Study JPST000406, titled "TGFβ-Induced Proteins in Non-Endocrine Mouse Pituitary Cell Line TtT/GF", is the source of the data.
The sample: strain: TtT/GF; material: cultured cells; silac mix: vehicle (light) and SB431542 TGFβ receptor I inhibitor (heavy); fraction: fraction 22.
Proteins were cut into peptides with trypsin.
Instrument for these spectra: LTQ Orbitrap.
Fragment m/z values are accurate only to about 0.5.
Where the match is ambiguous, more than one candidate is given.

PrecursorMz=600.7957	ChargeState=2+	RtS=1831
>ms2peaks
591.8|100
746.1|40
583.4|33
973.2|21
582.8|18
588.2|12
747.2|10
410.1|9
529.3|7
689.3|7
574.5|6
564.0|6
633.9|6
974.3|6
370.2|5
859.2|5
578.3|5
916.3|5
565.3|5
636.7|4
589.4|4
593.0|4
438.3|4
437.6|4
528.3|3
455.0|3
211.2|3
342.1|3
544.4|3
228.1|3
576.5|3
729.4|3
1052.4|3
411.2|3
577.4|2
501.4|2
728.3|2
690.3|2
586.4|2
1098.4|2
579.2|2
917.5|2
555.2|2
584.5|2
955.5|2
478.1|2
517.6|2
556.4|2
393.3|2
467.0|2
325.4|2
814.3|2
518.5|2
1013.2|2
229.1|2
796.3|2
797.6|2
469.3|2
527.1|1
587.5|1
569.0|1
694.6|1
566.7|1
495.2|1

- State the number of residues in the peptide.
  It has 12 residues.

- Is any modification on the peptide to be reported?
  Yes. Modification list: carbamidomethylation on C11 and a heavy SILAC label on K12.

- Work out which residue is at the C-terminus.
  Lysine [K].

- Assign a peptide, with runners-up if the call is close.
  LNGGLGTSMGC[Carbamidomethyl]K[Label:13C(6)]
How sure: near certain

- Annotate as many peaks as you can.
  370.2 [y3 +GC[Carbamidomethyl]K[Label:13C(6)]], 588.2 [y5 +SM], 689.3 [y6 +T], 746.1 [y7 +G], 859.2 [y8 +L], 916.3 [y9 +G], 973.2 [y10 +G], 544.4 [y11(2+) +N], 228.1 [b2 +LN], 342.1 [b4 +GG], 728.3 [y7-H2O], 211.2 [b2-NH3], 438.3 [b5-NH3], 591.8 [prec-H2O(2+)], 589.4 [y5 M+1], 690.3 [y6 M+1], 747.2 [y7 M+1], 917.5 [y9 M+1], 974.3 [y10 M+1]

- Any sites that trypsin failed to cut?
  Missed sites: 0.

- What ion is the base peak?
  mz=591.8; ion=prec-H2O(2+); description=the whole peptide after loss of water